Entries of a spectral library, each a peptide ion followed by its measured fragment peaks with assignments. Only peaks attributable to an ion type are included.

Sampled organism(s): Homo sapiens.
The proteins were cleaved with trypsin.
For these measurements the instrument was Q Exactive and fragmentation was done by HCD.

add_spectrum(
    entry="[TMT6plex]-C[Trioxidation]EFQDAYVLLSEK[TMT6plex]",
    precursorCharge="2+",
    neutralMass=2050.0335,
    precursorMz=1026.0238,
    data=[(120.081, 4, "Imm-F"), (136.076, 7, "Imm-Y"), (230.170, 70, "intact tag"), (235.108, 4, "int AY"), (235.144, 1, "int YV-CO"), (263.139, 2, "int YV"), (315.130, 2, "int QDA"), (350.135, 5, "int DAY"), (376.276, 45, "y1"), (381.164, 97, "b1"), (449.203, 4, "int DAYV"), (482.212, 14, "a2"), (487.308, 2, "y2-H2O"), (505.319, 20, "y2"), (510.207, 100, "b2"), (574.339, 4, "y3-H2O"), (592.351, 56, "y3"), (629.281, 44, "a3"), (657.276, 19, "b3"), (687.428, 1, "y4-H2O"), (705.436, 31, "y4"), (767.320, 3, "b4-H2O"), (785.335, 16, "b4"), (800.507, 1, "y5-H2O"), (818.519, 46, "y5"), (882.349, 2, "b5-H2O"), (883.339, 5, "b5-NH3"), (900.361, 20, "b5"), (917.589, 21, "y6"), (971.400, 6, "b6"), (1080.653, 12, "y7"), (1151.688, 11, "y8"), (1266.719, 11, "y9"), (1377.744, 2, "y10-NH3"), (1394.773, 5, "y10"), (1541.840, 4, "y11"), (1542.836, 4, "y11 13C")]
)
Match confidence: 0.90